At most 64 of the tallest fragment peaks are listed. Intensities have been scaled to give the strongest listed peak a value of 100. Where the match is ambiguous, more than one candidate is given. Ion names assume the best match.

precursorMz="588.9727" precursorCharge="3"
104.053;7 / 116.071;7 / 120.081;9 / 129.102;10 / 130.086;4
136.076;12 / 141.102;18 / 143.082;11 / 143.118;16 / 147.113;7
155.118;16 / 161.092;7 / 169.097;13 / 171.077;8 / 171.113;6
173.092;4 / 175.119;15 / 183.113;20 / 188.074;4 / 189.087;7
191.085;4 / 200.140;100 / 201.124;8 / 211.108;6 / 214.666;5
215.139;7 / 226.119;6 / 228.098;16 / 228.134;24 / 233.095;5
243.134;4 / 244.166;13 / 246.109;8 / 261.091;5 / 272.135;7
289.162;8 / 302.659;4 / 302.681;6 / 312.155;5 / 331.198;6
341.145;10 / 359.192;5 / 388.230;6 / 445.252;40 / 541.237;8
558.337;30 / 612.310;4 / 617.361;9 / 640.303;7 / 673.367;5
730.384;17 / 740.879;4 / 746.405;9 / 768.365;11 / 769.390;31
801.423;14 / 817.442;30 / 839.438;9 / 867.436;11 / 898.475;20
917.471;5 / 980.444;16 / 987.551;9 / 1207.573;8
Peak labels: internal PA-CO (141.102), internal LG-CO (143.118), internal PA (169.097), internal LG (171.113), y_1 (175.119), a_2 (200.140), b_2-NH3 (211.108), internal PAG (226.119), b_2 (228.134), y_3-NH3 (272.135), y_3 (289.162), internal DVP (312.155), internal PAGD (341.145), y_4 (388.230), y_5 (445.252), y_6 (558.337), y_7 (673.367), y_8 (730.384), y_15^2 (740.879), b_7 (768.365), y_16^2 (769.390), y_9 (801.423), a_8 (839.438), b_8 (867.436), y_10 (898.475), b_12 (1207.573)
Best hit: NLGPDRDVPAGDIGVGGR, probability 0.99
Modifications: none | Molecular formula: C73H121N25O26 | Matched intensity: 57% | Bond coverage: 12 of 17 | Measured neutral mass: 1763.896 Da

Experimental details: The sample: organism: mouse gut metagenome; material: faeces. The protein sample was treated with trypsin for digestion. Which instrument and fragmentation? Q Exactive HF and HCD.